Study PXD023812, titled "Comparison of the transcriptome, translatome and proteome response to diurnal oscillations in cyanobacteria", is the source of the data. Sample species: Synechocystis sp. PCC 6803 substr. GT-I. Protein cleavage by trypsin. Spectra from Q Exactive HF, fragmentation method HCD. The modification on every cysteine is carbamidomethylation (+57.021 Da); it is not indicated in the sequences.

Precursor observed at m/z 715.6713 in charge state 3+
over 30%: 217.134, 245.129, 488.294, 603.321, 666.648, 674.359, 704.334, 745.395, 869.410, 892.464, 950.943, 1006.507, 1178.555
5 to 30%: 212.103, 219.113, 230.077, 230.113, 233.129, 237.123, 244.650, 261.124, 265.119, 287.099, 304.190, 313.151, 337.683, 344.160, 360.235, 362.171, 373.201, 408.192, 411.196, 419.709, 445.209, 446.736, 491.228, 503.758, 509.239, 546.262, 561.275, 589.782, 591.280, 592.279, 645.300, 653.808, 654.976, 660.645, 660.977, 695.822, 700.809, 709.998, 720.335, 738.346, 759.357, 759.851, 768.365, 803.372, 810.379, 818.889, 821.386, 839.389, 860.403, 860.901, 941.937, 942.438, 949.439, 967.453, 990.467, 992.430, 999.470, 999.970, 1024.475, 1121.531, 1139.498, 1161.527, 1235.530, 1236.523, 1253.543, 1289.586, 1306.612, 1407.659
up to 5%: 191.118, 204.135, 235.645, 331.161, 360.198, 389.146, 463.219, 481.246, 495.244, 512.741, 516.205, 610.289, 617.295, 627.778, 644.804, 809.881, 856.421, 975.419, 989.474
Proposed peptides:
- FPYTTQTQGN(+0.98)NFAADQRGK (prob. 98%)
Calculated monoisotopic mass: 2143.9923 Da | Error: -0.1 ppm | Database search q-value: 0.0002 | Taxon: Synechocystis sp. | Precursor neutral mass: 2143.992 Da
Fragment ions: int. FA-CO at 191.118, y2 at 204.135, int. TQ-H2O at 212.103, a2 at 217.134, int. FA at 219.113, int. N(+0.98)N at 230.077, int. TQ at 230.113, int. PY-CO at 233.129, int. YT-CO at 237.123, y4 2+ at 244.650, b2 at 245.129, int. PY at 261.124, int. YT at 265.119, int. GN(+0.98)N at 287.099, int. TTQ-H2O at 313.151, int. TTQ at 331.161, y6 2+ at 337.683, int. PYT-H2O at 344.160, y3 at 360.235, int. PYT at 362.171, y7 2+ at 373.201, b3 at 408.192, y8 2+ at 446.736, int. PYTT at 463.219, a4 at 481.246, y4 at 488.294, b4-H2O at 491.228, y9-NH3 2+ at 495.244, y9 2+ at 503.758, b4 at 509.239, y10 2+ at 561.275, y11 2+ at 589.782, int. PYTTQ at 591.280, b5-H2O at 592.279, y5 at 603.321, b5 at 610.289, y12-H2O 2+ at 644.804, y12-NH3 2+ at 645.300, y12 2+ at 653.808, y18 3+ at 666.648, y6 at 674.359, y13-NH3 2+ at 695.822, y13 2+ at 704.334, parent-NH3 3+ at 709.998, b6-H2O at 720.335, b6 at 738.346, y7 at 745.395, y14-H2O 2+ at 759.357, y14-NH3 2+ at 759.851, y14 2+ at 768.365, y15-H2O 2+ at 809.881, y15-NH3 2+ at 810.379, y15 2+ at 818.889, b7-H2O at 821.386, b7 at 839.389, y16-H2O 2+ at 860.403, y16-NH3 2+ at 860.901, y16 2+ at 869.410, y8 at 892.464, y17-H2O 2+ at 941.937, y17-NH3 2+ at 942.438, b8-H2O at 949.439, y17 2+ at 950.943, b8 at 967.453, y9-NH3 at 989.474, y18-H2O 2+ at 990.467, y18 2+ at 999.470, y18 2+ M+1 at 999.970, y9 at 1006.507, b9 at 1024.475, y10 at 1121.531, b10 at 1139.498, y11-NH3 at 1161.527, y11 at 1178.555, b11-H2O at 1235.530, b11-NH3 at 1236.523, b11 at 1253.543, y12-NH3 at 1289.586, y12 at 1306.612, y13 at 1407.659